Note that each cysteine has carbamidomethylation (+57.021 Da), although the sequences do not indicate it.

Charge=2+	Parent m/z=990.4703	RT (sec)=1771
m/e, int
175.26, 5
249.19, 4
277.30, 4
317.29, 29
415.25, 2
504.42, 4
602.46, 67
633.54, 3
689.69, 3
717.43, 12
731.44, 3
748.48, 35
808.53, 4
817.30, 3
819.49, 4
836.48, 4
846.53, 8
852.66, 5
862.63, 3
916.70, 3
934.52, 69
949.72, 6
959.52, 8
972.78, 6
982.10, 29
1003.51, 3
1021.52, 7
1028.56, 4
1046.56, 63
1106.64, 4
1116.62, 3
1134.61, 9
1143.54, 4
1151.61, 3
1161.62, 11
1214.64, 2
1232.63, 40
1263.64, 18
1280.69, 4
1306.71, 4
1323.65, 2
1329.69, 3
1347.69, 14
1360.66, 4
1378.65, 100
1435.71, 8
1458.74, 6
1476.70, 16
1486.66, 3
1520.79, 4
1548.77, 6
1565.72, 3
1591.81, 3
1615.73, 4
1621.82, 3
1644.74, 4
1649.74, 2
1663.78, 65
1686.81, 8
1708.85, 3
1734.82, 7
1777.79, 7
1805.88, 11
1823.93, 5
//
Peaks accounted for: 175.26 y(1), 317.29 y(3), 602.46 y(6), 717.43 y(7), 846.53 y(8), 959.52 y(9), 1046.56 y(10), 1161.62 y(11), 1232.63 y(12), 1347.69 y(13), 1476.70 y(14), 852.66 y(16)(2+), 277.30 b(2), 504.42 b(4), 633.54 b(5), 748.48 b(6), 819.49 b(7), 934.52 b(8), 1021.52 b(9), 1134.61 b(10), 1263.64 b(11), 1378.65 b(12), 1435.71 b(13), 1548.77 b(14), 1663.78 b(15), 1734.82 b(16), 1805.88 b(17), 415.25 y(4)-NH3, 1028.56 y(10)-H2O, 1143.54 y(11)-H2O, 1214.64 y(12)-H2O, 1329.69 y(13)-H2O, 1458.74 y(14)-H2O, 1615.73 y(15)-NH3, 1686.81 y(16)-NH3, 731.44 b(6)-NH3, 1003.51 b(9)-H2O, 1116.62 b(10)-H2O, 1360.66 b(12)-H2O, 249.19 a(2), 1106.64 a(10), 1520.79 a(14), 1777.79 a(17)
Shortlist:
1) IYAREDADSIEDGLDAAR, probability 99%
Modified residues: none; Formula: C82H130N24O33; Calculated mass: 1978.9232 Da; Error: +1.4 ppm; Intensity explained: 87%; Backbone bonds with an ion: 15 of 17; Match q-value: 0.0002; Observed mass: 1978.926 Da; Residues the ladder does not order: I1-Y2, A3-R4

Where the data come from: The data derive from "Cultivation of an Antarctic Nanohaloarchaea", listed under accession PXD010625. Sample conditions: run type: fraction series; organism: Candidatus Nanohaloarchaeum antarcticus with Halorubrum lacusprofundi (enrichment co-culture); material: cells (whole cell protein extract); extract: SDS-PAGE gel slice, in-gel trypsin digest; fraction: gel slice below 52 kDa. The digestion used trypsin. Mass spectrometer used: Orbitrap Fusion Lumos. Fragment masses are of low resolution, good to about 0.5 m/z.